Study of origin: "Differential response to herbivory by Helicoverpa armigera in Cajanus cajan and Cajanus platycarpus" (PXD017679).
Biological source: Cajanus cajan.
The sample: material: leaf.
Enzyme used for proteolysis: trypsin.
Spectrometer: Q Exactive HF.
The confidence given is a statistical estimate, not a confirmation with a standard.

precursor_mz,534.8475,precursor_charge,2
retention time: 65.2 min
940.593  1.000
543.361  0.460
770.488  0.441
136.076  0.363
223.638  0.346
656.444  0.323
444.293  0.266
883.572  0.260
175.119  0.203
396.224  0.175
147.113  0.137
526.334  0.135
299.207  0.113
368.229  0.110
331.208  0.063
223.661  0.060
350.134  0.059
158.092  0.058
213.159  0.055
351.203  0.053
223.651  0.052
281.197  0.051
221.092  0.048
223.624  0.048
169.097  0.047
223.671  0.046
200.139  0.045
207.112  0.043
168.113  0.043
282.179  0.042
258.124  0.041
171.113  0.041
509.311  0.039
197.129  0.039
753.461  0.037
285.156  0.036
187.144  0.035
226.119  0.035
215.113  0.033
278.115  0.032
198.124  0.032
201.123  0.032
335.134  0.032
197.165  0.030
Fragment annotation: y1 = 175.119 | y3 = 331.208 | y4 = 444.293 | y5 = 543.361 | y6 = 656.444 | y7 = 770.488 | y8 = 883.572 | y9 = 940.593 | b3 = 299.207 | b5 = 526.334 | y1-NH3 = 158.092 | y2-NH3 = 215.113 | y7-NH3 = 753.461 | b2-H2O = 168.113 | b2-NH3 = 169.097 | b3-H2O = 281.197 | b3-NH3 = 282.179 | b4-NH3 = 396.224 | b5-NH3 = 509.311 | internal-GL = 171.113 | internal-LV = 213.159 | internal-GLN = 285.156
Best candidate: KGLNLVLVGR, 99%
Mods: none
Chemical formula: C48H89N15O12
Error: -1.0 ppm
Intensity explained: 70%
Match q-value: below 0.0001
Protein match: Estradiol 17-beta-dehydrogenase 12 (KK1_019929, A0A151U8X8)
Precursor neutral mass: 1067.680 Da